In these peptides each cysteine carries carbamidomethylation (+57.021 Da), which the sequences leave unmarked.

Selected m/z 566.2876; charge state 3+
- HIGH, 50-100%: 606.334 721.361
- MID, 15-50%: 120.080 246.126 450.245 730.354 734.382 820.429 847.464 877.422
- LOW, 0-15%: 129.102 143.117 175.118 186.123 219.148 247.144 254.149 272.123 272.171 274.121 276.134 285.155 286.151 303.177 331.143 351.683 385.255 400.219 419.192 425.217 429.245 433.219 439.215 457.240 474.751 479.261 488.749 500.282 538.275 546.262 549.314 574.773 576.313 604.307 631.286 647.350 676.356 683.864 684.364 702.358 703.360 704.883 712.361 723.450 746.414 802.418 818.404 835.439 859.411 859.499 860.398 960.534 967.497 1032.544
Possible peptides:
- CLGKN[Deamidated]GVFVDGVFQR: firm
Monoisotopic mass: 1695.8403 Da
Error: +0.4 ppm
Intensity explained: 69%
Cleavages seen: 11 of 14
Protein match: Forkhead box protein K2 (FOXK2, Q01167)
Protein's organism: Homo sapiens
Matched peaks:
mz,ion
175.118,y1
303.177,y2
450.245,y3
549.314,y4
606.334,y5
721.361,y6
820.429,y7
967.497,y8
683.864,y12²⁺
274.121,b2
331.143,b3
631.286,b6
730.354,b7
877.422,b8
439.215,b8²⁺
488.749,b9²⁺
546.262,b10²⁺
574.773,b11²⁺
286.151,y2-NH3
433.219,y3-NH3
802.418,y7-H2O
859.411,b8-H2O
860.398,b8-NH3
246.126,a2
702.358,a7
186.123,int(GK)
219.148,int(VF-CO)
247.144,int(VF)
272.123,int(N[Deamidated]GV)
276.134,int(FQ)
400.219,int(KN[Deamidated]GV)
419.192,int(N[Deamidated]GVF)
120.080,Imm-F
684.364,y12²⁺+i

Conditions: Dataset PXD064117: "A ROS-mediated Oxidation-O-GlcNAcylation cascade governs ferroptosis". The analysed material came from Homo sapiens. The sample: material: immunoprecipitated FOXK2 protein; extract: FOXK2 immunoprecipitation, S-Trap digest. The proteins were cleaved with trypsin. The instrument was Orbitrap Fusion Lumos, and the fragmentation method was HCD.